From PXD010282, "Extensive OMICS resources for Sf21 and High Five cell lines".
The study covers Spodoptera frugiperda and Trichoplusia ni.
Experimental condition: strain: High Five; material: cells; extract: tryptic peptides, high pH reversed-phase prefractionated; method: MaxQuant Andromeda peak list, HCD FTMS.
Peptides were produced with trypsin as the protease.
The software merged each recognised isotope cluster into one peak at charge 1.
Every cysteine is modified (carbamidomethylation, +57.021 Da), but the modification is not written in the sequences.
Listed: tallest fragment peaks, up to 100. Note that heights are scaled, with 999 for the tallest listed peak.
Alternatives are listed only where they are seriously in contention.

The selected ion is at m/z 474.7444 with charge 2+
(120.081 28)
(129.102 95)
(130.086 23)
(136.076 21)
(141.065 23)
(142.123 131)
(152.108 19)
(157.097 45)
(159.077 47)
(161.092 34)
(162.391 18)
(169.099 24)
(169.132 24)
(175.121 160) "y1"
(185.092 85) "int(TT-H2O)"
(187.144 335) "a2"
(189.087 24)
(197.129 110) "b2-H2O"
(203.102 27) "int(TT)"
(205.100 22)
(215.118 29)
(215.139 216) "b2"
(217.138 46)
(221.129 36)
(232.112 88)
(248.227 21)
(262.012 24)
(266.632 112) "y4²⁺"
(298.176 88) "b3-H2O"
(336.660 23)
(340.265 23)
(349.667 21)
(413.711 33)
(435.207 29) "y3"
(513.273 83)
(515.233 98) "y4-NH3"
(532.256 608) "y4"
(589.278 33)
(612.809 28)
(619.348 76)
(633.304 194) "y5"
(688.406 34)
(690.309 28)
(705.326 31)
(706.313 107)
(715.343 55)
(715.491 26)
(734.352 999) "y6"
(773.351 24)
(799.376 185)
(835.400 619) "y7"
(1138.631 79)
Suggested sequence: ITTTPMER
Confidence: very strong
Competing matches: none found
Calculated monoisotopic mass: 947.4746 Da | Precursor mass error: -0.4 ppm | Cleavages seen: 6 of 7 | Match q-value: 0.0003 | Precursor neutral mass: 947.474 Da | Order not fixed by the main ion series: M6-E7